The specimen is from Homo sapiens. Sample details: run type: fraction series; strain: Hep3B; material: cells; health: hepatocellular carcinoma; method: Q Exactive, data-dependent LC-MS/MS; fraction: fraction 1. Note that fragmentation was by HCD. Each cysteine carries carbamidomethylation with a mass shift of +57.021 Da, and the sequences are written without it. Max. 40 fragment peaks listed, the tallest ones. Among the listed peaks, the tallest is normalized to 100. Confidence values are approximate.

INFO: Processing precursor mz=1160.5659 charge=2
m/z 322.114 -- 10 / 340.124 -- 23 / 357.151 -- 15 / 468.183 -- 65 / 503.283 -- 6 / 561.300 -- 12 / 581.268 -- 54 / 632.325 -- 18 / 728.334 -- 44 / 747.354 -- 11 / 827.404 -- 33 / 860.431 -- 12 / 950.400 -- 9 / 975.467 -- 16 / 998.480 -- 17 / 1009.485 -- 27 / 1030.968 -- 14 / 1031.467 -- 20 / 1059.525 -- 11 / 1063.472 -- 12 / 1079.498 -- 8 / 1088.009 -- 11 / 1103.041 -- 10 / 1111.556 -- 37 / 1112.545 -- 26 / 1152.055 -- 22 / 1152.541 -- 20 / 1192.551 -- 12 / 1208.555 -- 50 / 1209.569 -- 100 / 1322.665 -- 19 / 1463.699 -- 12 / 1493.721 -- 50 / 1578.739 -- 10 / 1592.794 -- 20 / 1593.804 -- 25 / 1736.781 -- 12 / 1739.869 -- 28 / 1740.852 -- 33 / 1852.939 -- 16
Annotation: [(503.283, "y4+"), (632.325, "y5+"), (747.354, "y6+"), (860.431, "y7+"), (975.467, "y8+"), (1209.569, "y10+"), (1322.665, "y11+"), (1493.721, "y13+"), (1592.794, "y14+"), (1739.869, "y15+"), (1852.939, "y16+"), (1059.525, "y18++"), (1103.041, "y19++"), (340.124, "b3+"), (468.183, "b4+"), (581.268, "b5+"), (728.334, "b6+"), (827.404, "b7+"), (998.480, "b9+"), (1111.556, "b10+"), (1030.968, "b18++"), (1192.551, "y10-NH3+"), (322.114, "b3-H2O+"), (1152.055, "p-NH3++"), (1031.467, "b18++ isotope"), (1593.804, "y14+ isotope")]
Matches: {"DSHQLFVGNLPHDIDENELK": "very strong"}
PTMs: none; Molecular formula: C101H154N28O35; Matched intensity: 73%; Cleavages seen: 15 of 19; Protein match: Ras GTPase-activating protein-binding protein 2 (G3BP2, Q9UN86); Residues whose order the peaks leave open: G8-N9, P11-H12, N17-E18, L19-K20